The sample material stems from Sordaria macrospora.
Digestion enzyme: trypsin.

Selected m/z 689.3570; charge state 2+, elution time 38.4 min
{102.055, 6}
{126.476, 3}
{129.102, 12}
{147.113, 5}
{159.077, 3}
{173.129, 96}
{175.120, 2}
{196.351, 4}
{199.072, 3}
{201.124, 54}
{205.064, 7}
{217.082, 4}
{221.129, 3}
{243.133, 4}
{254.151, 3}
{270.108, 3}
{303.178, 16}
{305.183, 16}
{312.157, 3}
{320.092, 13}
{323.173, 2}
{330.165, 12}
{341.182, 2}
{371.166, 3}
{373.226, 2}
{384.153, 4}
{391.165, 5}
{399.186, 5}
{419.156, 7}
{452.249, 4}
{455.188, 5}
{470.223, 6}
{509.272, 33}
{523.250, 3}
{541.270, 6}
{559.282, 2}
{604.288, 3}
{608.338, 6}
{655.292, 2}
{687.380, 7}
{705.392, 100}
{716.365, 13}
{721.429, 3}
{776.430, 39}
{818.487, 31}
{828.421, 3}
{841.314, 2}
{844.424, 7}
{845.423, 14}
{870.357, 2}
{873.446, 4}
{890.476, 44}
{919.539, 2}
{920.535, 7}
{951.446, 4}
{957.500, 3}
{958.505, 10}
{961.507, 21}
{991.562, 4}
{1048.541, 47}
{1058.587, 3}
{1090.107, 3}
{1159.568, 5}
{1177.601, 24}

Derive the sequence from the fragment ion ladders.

Precursor at m/z 689.3570 and 2+, hence neutral mass 1376.699 Da.

y ladder as read from the C-terminus, with water plus a proton (19.018) as the base:
y1 147.113: +128.095 = K
y3 305.183: +158.070 = a gap, perhaps A + S, or G + T
y4 452.249: +147.066 = F
y5 509.272: +57.023 = G
y6 608.338: +99.066 = V
y7 705.392: +97.054 = P
y8 776.430: +71.038 = A
y9 890.476: +114.046 = N
y10 961.507: +71.031 = A
y11 1048.541: +87.034 = S
y12 1177.601: +129.060 = E
From the final y ion to the whole peptide (MH+): 200.11 = a gap, perhaps L/I + S, or T + V

b ions: N-terminus first, starting mass one proton (1.007):
b2 201.124: +200.117 = a gap, perhaps L/I + S, or T + V
b3 330.165: +129.041 = E

Partial sequence: {200.117}ESANAPVGF{158.070}K.

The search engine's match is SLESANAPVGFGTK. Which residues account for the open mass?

The gap of 200.117 is SL, calculated 200.116.
The gap of 158.070 is GT, calculated 158.069.
Total: 1376.694 Da calculated, 1376.699 Da from the precursor.

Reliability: 99%
Peak assignments: 147.113 -> y1 +K | 305.183 -> y3 +GT | 452.249 -> y4 +F | 509.272 -> y5 +G | 608.338 -> y6 +V | 705.392 -> y7 +P | 776.430 -> y8 +A | 890.476 -> y9 +N | 961.507 -> y10 +A | 1048.541 -> y11 +S | 1177.601 -> y12 +E | 201.124 -> b2 +SL | 330.165 -> b3 +E | 129.102 -> y1-H2O | 687.380 -> y7-H2O | 873.446 -> y9-NH3 | 1159.568 -> y12-H2O | 312.157 -> b3-H2O | 399.186 -> b4-H2O | 470.223 -> b5-H2O | 655.292 -> b7-H2O | 173.129 -> a2 | 159.077 -> SA internal | 199.072 -> ES-H2O internal | 217.082 -> ES internal | 243.133 -> LE internal | 254.151 -> PVG internal | 102.055 -> immonium E
Probably co-isolated: M(+15.99)GDVIQLQGDQR, charge 2, m/z 688.33; its peaks: 175.120 -> y1 | 205.064 -> b2 | 303.178 -> y2 | 320.092 -> b3 | 419.156 -> b4 | 716.365 -> y6 | 844.424 -> y7